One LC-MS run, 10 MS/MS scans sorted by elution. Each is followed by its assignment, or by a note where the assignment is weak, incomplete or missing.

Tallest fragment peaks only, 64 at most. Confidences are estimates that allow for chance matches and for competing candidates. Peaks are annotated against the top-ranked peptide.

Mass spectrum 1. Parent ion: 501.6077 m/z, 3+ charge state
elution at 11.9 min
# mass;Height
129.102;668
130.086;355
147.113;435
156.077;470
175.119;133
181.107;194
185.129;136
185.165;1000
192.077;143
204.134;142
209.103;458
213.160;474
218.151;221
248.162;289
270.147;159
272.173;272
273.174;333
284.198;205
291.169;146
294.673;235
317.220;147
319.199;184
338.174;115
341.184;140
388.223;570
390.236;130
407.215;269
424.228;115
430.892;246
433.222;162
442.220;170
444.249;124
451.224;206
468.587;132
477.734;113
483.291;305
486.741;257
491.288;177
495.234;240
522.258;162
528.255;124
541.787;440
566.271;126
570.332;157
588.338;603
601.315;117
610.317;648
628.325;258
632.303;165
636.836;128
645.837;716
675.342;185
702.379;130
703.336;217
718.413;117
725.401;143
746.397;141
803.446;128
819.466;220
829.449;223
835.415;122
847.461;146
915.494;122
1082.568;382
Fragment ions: 129.10 (y1-H2O), 130.09 (y1-NH3), 147.11 (y1), 185.13 (internal-IA), 185.17 (a2), 209.10 (internal-AH), 213.16 (b2), 248.16 (y2), 270.15 (internal-PTA), 284.20 (b3), 294.67 (y6++), 319.20 (y3), 341.18 (internal-PTAA), 390.24 (y4), 407.22 (y11+++), 430.89 (y12+++), 468.59 (y13+++), 491.29 (y5), 495.23 (internal-HGK(+57.02)D), 541.79 (y10++), 570.33 (y6-H2O), 588.34 (y6), 601.32 (y11-H2O++), 610.32 (y11++), 636.84 (y12-H2O++), 645.84 (y12++), 702.38 (y13++), 725.40 (y7), 915.49 (b8), 1082.57 (y10)
Assignment: VIAHGK(+57.02)DHPTAATK, 0.70
Neutral mass: 1501.801 Da

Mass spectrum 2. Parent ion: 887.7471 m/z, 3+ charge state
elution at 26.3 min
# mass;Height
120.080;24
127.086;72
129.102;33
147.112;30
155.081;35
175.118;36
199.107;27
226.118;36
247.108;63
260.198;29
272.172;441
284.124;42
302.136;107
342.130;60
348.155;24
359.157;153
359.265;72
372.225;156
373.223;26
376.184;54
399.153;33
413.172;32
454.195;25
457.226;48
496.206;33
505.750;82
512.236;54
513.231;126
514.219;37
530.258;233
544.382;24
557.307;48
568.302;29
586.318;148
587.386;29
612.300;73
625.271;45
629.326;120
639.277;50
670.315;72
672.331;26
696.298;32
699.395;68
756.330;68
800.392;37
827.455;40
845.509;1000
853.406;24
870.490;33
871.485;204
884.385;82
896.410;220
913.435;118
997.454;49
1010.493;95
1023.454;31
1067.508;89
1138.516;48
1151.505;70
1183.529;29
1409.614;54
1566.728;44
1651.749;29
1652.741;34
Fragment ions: 120.08 (imm. F), 129.10 (y1-H2O), 147.11 (y1), 226.12 (internal-AGP), 372.23 (y4), 454.20 (internal-PP(+15.99)GAD), 457.23 (y10++), 505.75 (y11++), 557.31 (y6), 672.33 (y7), 756.33 (b8), 800.39 (y9), 884.39 (b10), 896.41 (y10-NH3), 913.44 (y10), 1010.49 (y11), 1067.51 (y12), 1151.51 (b13), 1651.75 (b19), 1652.74 (b19 iso1)
Assignment: GAP(+15.99)GDRGEAGPP(+15.99)GPAGFAGPP(+15.99)GADGQPGAK, 0.35
Neutral mass: 2660.219 Da

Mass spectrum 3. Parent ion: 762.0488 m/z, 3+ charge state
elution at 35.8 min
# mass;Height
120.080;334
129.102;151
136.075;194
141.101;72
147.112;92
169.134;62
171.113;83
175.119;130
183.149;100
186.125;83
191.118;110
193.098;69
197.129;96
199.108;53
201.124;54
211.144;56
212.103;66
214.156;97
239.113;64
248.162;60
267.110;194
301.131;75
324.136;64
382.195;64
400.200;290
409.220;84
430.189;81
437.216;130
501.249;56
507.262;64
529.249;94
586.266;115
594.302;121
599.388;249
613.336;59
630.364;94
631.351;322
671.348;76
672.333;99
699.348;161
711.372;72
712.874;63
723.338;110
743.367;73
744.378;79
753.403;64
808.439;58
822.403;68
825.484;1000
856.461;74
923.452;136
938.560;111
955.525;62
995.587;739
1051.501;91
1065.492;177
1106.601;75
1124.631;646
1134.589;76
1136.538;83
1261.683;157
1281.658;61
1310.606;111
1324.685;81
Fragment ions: 120.08 (imm. F), 129.10 (y1-H2O), 147.11 (y1), 191.12 (a2), 248.16 (y2), 507.26 (y5), 594.30 (y6), 672.33 (b6-H2O), 723.34 (y7), 822.40 (y8), 923.45 (y9), 1051.50 (y10), 1310.61 (y12)
Assignment: FAQTLEK(+57.02)VC(+57.02)VQTVESGAMTK, 0.30 or (+57.02)-FAQTLEKVC(+57.02)VQTVESGAMTK, 0.10
The peaks do not settle the modification site.
Neutral mass: 2283.125 Da

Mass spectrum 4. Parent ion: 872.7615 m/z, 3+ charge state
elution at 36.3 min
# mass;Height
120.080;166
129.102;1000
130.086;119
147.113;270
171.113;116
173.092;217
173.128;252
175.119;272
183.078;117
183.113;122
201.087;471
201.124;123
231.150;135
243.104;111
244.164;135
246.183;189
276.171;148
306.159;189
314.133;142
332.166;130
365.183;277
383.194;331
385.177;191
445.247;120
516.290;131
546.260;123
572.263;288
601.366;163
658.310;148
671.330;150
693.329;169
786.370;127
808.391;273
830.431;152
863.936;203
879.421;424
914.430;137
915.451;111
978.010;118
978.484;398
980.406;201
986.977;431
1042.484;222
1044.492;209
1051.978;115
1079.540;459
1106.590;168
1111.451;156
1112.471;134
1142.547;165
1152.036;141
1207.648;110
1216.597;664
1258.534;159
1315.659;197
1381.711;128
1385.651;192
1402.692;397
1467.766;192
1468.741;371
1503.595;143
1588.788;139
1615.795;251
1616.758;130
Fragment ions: 171.11 (internal-VA), 173.09 (a2), 173.13 (internal-LS-CO), 175.12 (y1), 183.08 (b2-H2O), 183.11 (internal-LS-H2O), 201.09 (b2), 201.12 (internal-LS), 306.16 (y2), 314.13 (internal-PTD), 383.19 (b4-H2O), 572.26 (y4), 671.33 (y5), 693.33 (y12-NH3++), 786.37 (y13-NH3++), 808.39 (y6), 879.42 (y7), 978.48 (y8), 986.98 (y17++), 1042.48 (y18-H2O++), 1079.54 (y9), 1142.55 (y20-H2O++), 1216.60 (y10), 1315.66 (y11), 1385.65 (y12-NH3), 1402.69 (y12), 1588.79 (y13)
Assignment: EALSIEPTDAWSVHTVAHVHEMR as its M+1 isotope, 0.99
Intensity explained: 51% | Neutral mass: 2615.263 Da (M+1 peak)

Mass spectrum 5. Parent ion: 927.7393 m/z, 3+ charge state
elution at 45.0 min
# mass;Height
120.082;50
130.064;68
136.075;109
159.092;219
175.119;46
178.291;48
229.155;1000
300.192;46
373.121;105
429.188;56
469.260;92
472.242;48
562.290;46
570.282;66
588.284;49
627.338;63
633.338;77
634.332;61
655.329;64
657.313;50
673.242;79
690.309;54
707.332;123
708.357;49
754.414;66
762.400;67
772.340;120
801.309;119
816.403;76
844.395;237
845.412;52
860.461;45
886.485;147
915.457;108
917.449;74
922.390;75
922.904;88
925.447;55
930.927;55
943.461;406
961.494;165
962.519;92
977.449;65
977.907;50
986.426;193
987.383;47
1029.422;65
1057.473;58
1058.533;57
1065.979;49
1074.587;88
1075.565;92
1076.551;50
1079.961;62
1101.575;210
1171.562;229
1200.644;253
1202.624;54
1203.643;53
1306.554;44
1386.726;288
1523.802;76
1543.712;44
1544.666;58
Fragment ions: 136.08 (imm. Y), 159.09 (imm. W), 229.16 (y2), 300.19 (y3), 373.12 (internal-PC(+57.02)D), 429.19 (internal-WNQ), 673.24 (internal-PC(+57.02)DWN), 707.33 (b6), 772.34 (b13++), 844.40 (b7), 922.39 (b15++), 925.45 (b8-H2O), 943.46 (b8), 977.91 (b16-NH3++), 986.43 (b16++), 1171.56 (b10)
Assignment: MSHTLHHVPMPC(+57.02)DWNQWYC(+57.02)APL as its M+1 isotope, 0.90
Intensity explained: 45% | Neutral mass: 2780.196 Da (M+1 peak)

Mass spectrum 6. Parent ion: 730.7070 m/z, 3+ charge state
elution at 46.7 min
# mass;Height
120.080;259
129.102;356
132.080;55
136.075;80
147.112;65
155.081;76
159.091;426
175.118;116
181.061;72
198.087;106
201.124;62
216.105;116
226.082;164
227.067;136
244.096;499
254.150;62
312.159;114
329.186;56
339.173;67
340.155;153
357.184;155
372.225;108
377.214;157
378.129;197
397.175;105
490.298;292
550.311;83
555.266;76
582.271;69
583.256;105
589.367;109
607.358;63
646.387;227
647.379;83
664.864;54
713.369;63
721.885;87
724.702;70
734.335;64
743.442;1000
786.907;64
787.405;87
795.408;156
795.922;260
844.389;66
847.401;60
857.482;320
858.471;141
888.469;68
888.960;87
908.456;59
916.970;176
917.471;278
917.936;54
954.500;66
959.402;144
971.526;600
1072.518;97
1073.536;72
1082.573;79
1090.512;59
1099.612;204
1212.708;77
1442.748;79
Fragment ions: 120.08 (imm. F), 155.08 (internal-PG), 159.09 (imm. W), 175.12 (y1), 226.08 (b2-H2O), 227.07 (b2-NH3), 244.10 (b2), 254.15 (internal-PGV), 329.19 (a3), 339.17 (b3-H2O), 340.16 (b3-NH3), 357.18 (b3), 372.23 (y7++), 377.21 (y3), 378.13 (internal-FDD), 397.18 (b4-NH3), 490.30 (y4), 550.31 (y10++), 582.27 (b5-H2O), 583.26 (b5-NH3), 589.37 (y5), 646.39 (y6), 713.37 (y13-NH3++), 721.89 (y13++), 724.70 (precursor-NH3+++), 743.44 (y7), 786.91 (y14-NH3++), 787.41 (y14-NH3++ iso1), 795.41 (y14++), 857.48 (y8), 888.47 (y15++), 908.46 (y16-NH3++), 916.97 (y16++), 917.47 (y16++ iso1), 954.50 (y9-NH3), 959.40 (b8-H2O), 971.53 (y9), 1099.61 (y10), 1212.71 (y11), 1442.75 (y13)
Assignment: QDIGWFDDLKNNPGVLTTR as its M+1 isotope, 0.99
Intensity explained: 76% | Neutral mass: 2189.099 Da (M+1 peak)

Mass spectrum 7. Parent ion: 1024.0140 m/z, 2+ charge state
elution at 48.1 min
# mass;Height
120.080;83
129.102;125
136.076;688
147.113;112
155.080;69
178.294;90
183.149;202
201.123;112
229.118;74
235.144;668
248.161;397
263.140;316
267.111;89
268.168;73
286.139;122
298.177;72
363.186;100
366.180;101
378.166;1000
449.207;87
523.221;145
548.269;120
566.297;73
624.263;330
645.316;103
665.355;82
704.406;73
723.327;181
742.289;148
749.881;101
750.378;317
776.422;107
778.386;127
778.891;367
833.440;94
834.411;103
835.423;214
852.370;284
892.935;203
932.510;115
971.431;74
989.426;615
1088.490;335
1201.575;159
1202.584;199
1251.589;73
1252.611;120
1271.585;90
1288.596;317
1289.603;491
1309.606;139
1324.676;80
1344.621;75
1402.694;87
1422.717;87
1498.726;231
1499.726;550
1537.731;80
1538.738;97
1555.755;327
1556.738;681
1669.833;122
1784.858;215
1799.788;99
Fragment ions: 129.10 (y1-H2O), 136.08 (imm. Y), 147.11 (y1), 155.08 (internal-GP), 201.12 (internal-IS), 229.12 (internal-DL), 235.14 (a2), 248.16 (y2), 263.14 (b2), 286.14 (internal-DLG), 298.18 (internal-PIS), 363.19 (y3), 378.17 (b3), 523.22 (y4), 548.27 (b5), 624.26 (y5), 645.32 (b6), 723.33 (y6), 749.88 (y13++), 750.38 (y13++ iso1), 778.39 (y14++), 778.89 (y14++ iso1), 852.37 (y7), 971.43 (y8-H2O), 989.43 (y8), 1088.49 (y9), 1201.58 (y10), 1202.58 (y10 iso1), 1271.59 (y11-NH3), 1288.60 (y11), 1289.60 (y11 iso1), 1498.73 (y13), 1499.73 (y13 iso1), 1537.73 (y14-H2O), 1538.74 (y14-NH3), 1555.76 (y14)
Assignment: YVDLGPISLVHEVTC(+57.02)DTK as its M+1 isotope, 0.99
Intensity explained: 72% | Neutral mass: 2046.013 Da (M+1 peak)

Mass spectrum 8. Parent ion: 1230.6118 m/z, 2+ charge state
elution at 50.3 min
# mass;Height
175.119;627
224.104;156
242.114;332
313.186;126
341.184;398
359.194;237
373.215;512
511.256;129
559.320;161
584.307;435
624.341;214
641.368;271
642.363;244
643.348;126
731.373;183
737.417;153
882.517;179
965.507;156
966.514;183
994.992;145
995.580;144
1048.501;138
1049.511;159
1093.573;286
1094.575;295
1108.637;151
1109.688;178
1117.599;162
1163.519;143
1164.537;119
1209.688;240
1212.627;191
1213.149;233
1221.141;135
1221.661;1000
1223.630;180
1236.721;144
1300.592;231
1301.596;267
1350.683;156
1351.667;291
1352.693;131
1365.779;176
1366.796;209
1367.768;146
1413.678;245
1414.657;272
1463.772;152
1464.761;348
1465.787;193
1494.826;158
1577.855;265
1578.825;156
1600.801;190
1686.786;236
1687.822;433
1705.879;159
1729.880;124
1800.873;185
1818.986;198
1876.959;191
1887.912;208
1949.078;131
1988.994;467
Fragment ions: 242.11 (b3-H2O), 341.18 (b4-H2O), 359.19 (b4), 373.22 (y3), 584.31 (y5), 731.37 (y6), 1048.50 (y9), 1049.51 (y9 iso1), 1163.52 (y10), 1221.14 (precursor-H2O++), 1300.59 (y11), 1301.60 (y11 iso1), 1413.68 (y12), 1686.79 (y15)
Assignment: GTTVITSLSSVLHDSTEFPNPEK as its M+1 isotope, 0.90
Intensity explained: 25% | Neutral mass: 2459.209 Da (M+1 peak)

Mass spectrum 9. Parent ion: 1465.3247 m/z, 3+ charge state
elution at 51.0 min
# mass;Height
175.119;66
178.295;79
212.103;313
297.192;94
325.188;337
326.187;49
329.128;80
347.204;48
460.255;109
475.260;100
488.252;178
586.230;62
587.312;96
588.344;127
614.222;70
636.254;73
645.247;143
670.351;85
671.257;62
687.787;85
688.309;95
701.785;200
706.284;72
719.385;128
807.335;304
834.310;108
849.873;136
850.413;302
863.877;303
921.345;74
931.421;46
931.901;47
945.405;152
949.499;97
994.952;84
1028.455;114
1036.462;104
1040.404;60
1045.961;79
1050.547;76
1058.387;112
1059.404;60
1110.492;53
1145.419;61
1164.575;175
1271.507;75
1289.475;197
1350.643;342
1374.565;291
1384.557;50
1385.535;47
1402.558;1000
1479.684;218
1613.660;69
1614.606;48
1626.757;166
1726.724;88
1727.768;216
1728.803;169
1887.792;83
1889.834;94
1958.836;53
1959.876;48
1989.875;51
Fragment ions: 175.12 (y1), 212.10 (internal-PN), 325.19 (internal-IPN), 329.13 (internal-PAC(+57.02)), 347.20 (y3), 475.26 (y4), 488.25 (internal-PNIY), 588.34 (y5), 614.22 (b6), 645.25 (b13++), 701.79 (b14++), 706.28 (internal-PAC(+57.02)TFE), 719.39 (y6), 807.34 (b16++), 834.31 (b8), 850.41 (y7), 863.88 (b17++), 921.35 (b9), 945.41 (b18++), 949.50 (y8), 994.95 (b19++), 1028.46 (y18++), 1036.46 (b20-H2O++), 1050.55 (y9), 1058.39 (b10), 1110.49 (b21-NH3++), 1145.42 (b11), 1164.58 (y10), 1289.48 (b13), 1350.64 (y12), 1374.57 (a14), 1384.56 (b14-H2O), 1402.56 (b14), 1479.68 (y13), 1613.66 (b16), 1626.76 (y14), 1726.72 (b17), 1889.83 (b18), 1959.88 (b36++)
Assignment: MAC(+57.02)GGHGYSHSSGIPNIYVTFTPAC(+57.02)TFEGENTVMMLQTAR as its M+1 isotope, 0.99
Intensity explained: 76% | Neutral mass: 4392.952 Da (M+1 peak)

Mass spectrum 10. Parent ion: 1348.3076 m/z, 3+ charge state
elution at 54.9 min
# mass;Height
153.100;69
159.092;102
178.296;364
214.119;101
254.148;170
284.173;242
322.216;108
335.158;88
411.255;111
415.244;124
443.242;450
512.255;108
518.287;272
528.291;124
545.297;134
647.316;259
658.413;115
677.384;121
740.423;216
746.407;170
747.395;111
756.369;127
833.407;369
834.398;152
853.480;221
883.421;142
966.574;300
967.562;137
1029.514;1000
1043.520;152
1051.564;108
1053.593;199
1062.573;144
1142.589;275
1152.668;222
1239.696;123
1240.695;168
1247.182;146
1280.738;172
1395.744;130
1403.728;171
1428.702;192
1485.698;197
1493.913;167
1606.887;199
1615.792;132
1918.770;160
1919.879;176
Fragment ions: 159.09 (imm. W), 284.17 (y2), 415.24 (a4), 443.24 (b4), 647.32 (y5), 740.42 (b7), 833.41 (y6), 853.48 (b8), 966.57 (b9), 1029.51 (y8), 1053.59 (b10), 1142.59 (y9), 1152.67 (b11), 1280.74 (b12), 1395.74 (b13), 1428.70 (y12), 1485.70 (y13)
Assignment: KGAWPSILLSVQN(+0.98)VIDC(+57.02)GNAGSC(+57.02)EGGNDLPVWEYAHK, 0.65 or KGAWPSILLSVQNVIDC(+57.02)GN(+0.98)AGSC(+57.02)EGGNDLPVWEYAHK, 0.15
Neutral mass: 4041.901 Da

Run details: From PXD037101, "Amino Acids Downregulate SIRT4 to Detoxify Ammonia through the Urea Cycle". This sample is of Mus musculus origin. The protease used was trypsin. The measurements used Orbitrap Fusion Lumos as the mass spectrometer and HCD for fragmentation.